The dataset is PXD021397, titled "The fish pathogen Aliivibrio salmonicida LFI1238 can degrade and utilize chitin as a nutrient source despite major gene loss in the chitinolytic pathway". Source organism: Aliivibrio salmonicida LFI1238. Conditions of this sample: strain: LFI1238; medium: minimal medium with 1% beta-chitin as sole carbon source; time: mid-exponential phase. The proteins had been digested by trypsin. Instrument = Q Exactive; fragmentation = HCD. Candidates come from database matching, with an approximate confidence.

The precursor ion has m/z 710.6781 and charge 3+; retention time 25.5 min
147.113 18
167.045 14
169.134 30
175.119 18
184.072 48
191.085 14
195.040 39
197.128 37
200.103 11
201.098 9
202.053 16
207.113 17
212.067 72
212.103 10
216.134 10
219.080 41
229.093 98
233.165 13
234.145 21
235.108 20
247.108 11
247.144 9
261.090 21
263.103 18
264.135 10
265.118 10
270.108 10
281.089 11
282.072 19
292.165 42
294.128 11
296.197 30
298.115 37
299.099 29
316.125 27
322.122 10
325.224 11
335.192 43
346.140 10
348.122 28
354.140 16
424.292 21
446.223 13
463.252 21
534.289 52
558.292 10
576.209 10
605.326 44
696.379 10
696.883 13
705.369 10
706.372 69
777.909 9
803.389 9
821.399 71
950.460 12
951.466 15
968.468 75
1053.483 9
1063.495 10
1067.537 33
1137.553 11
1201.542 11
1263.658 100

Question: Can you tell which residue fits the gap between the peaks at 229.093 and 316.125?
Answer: The interval measures 87.032 and matches serine (S), residue mass 87.032.

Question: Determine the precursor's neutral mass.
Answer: Take the m/z, subtract 1.00728, multiply what remains by 3, and you get 2129.012 Da.

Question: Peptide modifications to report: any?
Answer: None.

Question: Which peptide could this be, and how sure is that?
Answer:
  NNSMEYKPVVFDTAAQTSK (firm)

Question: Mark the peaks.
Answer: 147.113 is y1; 169.134 is internal PV-CO; 191.085 is internal SM-CO; 197.128 is internal PV; 200.103 is internal AQ; 201.098 is a2; 212.067 is b2-NH3; 216.134 is y2-H2O; 219.080 is internal SM; 229.093 is b2; 234.145 is y2; 235.108 is internal FD-CO; 247.144 is internal VF; 261.090 is internal ME; 263.103 is internal FD; 292.165 is internal YK; 296.197 is internal PVV; 298.115 is b3-H2O; 299.099 is b3-NH3; 316.125 is b3; 325.224 is internal KPV; 335.192 is y3; 348.122 is internal SME; 424.292 is internal KPVV; 446.223 is y4-NH3; 463.252 is y4; 534.289 is y5; 558.292 is internal PVVFD; 576.209 is b5; 605.326 is y6; 696.379 is y13^2+; 696.883 is y13^2+ isotope; 706.372 is y7; 777.909 is y14^2+; 803.389 is y8-H2O; 821.399 is y8; 950.460 is y9-H2O; 951.466 is y17^2+; 968.468 is y9; 1063.495 is b9; 1067.537 is y10; 1263.658 is y12

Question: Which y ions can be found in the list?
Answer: y1, y2, y3, y4, y5, y6, y7, y8, y9, y10, y12, y13, y14 and y17.

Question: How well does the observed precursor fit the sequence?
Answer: The m/z calculates to 710.6772, so the error is +1.2 ppm.

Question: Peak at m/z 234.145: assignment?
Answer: m/z 234.145 is y2: the last 2 residues (SK), charge 1+.

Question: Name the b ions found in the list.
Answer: b2, b3, b5 and b9.